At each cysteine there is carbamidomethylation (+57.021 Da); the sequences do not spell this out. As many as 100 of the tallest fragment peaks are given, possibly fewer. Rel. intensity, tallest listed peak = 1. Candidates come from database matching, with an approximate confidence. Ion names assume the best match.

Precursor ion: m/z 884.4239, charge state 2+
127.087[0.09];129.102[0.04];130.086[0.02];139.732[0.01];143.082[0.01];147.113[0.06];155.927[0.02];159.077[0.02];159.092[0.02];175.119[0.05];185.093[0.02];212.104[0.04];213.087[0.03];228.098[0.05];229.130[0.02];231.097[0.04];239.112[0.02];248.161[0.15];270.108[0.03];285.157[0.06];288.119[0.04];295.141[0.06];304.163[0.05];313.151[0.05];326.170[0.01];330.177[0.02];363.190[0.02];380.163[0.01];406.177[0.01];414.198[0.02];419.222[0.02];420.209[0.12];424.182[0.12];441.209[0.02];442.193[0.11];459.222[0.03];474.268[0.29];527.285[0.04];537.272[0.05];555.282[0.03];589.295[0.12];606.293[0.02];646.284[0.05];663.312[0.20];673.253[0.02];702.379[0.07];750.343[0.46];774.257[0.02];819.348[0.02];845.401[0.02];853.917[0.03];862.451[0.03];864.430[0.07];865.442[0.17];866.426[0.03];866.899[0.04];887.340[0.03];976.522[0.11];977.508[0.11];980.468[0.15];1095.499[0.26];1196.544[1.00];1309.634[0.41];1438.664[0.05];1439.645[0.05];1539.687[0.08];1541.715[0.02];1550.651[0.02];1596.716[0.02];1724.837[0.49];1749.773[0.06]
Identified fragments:
159.077,GT internal
175.119,y1
212.104,b2-NH3
213.087,TE-H2O internal
229.130,b2
231.097,TE internal
270.108,GTE-H2O internal
288.119,GTE internal
304.163,y2
313.151,b3-NH3
330.177,b3
441.209,b4-H2O
442.193,b4-NH3
459.222,b4
474.268,y4
555.282,b5-NH3
589.295,y5
702.379,y6
865.442,y7
980.468,y8
1095.499,y9
1196.544,y10
1309.634,y11
1438.664,y12
Assignment: K[Carbamyl]GTEITDDYLDGLER (85%); something unlisted (15%)
Modifications: carbamylation on K1; Formula: C74H118N20O30; Calculated monoisotopic mass: 1766.8323 Da; Mass error: +0.6 ppm; Intensity explained: 51%; Bond coverage: 12 of 14; Source protein: DNA-directed RNA polymerase subunit beta (rpoB, Q51561); Location: 997-1011; Precursor neutral mass: 1766.833 Da; Residues the ladder does not order: K1-G2, G12-L13

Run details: The sample was sourced from Pseudomonas aeruginosa BWHPSA046. The sample: strain: PAO1; material: total cell lysate; extract: streptavidin enrichment of desthiobiotin-clicked proteins. Digestion protease: trypsin. MS/MS acquired on Q Exactive Plus. Fragments with a clear isotope pattern were recalculated as singly charged ions.